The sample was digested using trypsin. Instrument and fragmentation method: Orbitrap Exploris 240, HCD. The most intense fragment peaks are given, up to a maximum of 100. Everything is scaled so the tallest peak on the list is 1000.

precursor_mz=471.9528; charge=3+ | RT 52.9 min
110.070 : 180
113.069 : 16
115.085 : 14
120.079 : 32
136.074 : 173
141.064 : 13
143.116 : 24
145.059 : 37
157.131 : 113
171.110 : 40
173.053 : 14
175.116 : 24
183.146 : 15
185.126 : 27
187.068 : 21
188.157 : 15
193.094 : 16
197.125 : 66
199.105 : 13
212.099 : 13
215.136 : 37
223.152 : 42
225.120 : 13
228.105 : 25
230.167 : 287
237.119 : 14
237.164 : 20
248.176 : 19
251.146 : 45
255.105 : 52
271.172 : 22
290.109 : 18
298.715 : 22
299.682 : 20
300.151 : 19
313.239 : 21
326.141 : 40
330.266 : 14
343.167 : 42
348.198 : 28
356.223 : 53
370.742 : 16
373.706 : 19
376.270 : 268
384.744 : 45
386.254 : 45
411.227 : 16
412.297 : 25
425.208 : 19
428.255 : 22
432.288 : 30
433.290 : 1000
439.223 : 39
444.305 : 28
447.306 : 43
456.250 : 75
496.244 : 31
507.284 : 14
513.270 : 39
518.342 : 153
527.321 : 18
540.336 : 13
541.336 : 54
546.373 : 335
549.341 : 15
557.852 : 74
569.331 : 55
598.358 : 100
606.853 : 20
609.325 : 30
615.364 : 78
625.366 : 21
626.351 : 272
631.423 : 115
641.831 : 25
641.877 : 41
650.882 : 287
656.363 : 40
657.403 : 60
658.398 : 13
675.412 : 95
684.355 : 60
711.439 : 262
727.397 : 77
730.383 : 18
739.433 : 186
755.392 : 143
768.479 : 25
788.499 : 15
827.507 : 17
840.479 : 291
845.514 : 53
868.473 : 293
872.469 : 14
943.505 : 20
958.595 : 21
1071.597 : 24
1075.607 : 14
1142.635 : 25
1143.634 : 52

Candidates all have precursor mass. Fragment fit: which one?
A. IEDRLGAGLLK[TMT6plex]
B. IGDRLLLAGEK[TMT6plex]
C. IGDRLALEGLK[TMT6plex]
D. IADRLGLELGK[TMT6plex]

D

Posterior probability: 0.99
Interpreted peaks: 376.270: y1 +K[TMT6plex], 433.290: y2 +G, 546.373: y3 +L, 675.412: y4 +E, 788.499: y5 +L, 845.514: y6 +G, 958.595: y7 +L, 557.852: y8++ +R, 615.364: y9++ +D, 650.882: y10++ +A, 185.126: b2 +IA, 300.151: b3 +D, 456.250: b4 +R, 569.331: b5 +L, 626.351: b6 +G, 739.433: b7 +L, 868.473: b8 +E, 657.403: y4-H2O, 827.507: y6-H2O, 549.341: y8-NH3++, 606.853: y9-NH3++, 641.877: y10-H2O++, 439.223: b4-NH3, 609.325: b6-NH3, 157.131: a2, 428.255: a4, 541.336: a5, 598.358: a6, 711.439: a7, 840.479: a8, 143.116: int LG-CO, 171.110: int LG, 187.068: int AD, 343.167: int ADR, 230.167: cleaved tag